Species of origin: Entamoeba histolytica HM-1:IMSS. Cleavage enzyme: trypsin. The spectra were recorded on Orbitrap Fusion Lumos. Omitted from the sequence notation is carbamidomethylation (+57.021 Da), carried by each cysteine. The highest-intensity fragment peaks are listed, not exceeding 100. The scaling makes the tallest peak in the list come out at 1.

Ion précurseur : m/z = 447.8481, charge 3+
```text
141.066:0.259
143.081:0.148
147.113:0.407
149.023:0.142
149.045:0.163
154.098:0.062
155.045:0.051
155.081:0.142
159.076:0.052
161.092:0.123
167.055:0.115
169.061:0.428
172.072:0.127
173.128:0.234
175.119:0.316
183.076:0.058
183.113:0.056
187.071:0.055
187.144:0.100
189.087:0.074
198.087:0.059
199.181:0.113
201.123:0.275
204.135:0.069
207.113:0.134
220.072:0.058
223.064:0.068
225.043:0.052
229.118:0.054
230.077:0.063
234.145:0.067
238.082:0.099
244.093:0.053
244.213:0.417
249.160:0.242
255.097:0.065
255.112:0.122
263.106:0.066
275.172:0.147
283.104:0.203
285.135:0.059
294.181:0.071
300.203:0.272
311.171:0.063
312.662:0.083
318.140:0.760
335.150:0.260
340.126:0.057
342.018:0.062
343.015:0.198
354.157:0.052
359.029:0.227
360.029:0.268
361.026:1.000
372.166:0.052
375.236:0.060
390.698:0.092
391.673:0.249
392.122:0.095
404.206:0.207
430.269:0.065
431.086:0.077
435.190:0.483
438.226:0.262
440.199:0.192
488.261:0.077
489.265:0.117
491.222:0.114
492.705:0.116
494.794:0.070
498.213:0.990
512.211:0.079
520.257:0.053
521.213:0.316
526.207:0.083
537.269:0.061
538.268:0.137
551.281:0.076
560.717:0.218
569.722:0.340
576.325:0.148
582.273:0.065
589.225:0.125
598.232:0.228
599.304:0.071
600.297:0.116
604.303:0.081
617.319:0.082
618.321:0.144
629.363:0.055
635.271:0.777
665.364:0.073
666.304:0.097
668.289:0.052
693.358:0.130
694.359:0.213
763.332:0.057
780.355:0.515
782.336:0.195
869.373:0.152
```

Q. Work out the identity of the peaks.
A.
m/z 175.119: y1+ +R
m/z 335.150: y2+ +C
m/z 498.213: y3+ +Y
m/z 635.271: y4+ +H
m/z 318.140: y4++
m/z 782.336: y5+ +F
m/z 391.673: y5++
m/z 869.373: y6+ +S
m/z 435.190: y6++
m/z 492.705: y7++ +D
m/z 521.213: y8++ +G
m/z 187.071: b2+ +EG
m/z 512.211: y8-H2O++
m/z 569.722: y9-NH3++
m/z 598.232: y10-NH3++
m/z 169.061: b2-H2O+
m/z 283.104: b3-H2O+
m/z 340.126: b4-H2O+
m/z 159.076: a2+
m/z 354.157: internal SFH-H2O
m/z 372.166: internal SFH

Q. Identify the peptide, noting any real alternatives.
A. EGNGDSFHYCR
Certainty: firm

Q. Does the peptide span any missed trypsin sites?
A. No site was missed.

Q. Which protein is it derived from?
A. 1,4-alpha-glucan branching enzyme (EHI_106090, C4M384), residues 536 to 546 (not unique: other genes encoding it, 1).

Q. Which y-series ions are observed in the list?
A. y1, y2, y3, y4, y5, y6, y7 and y8.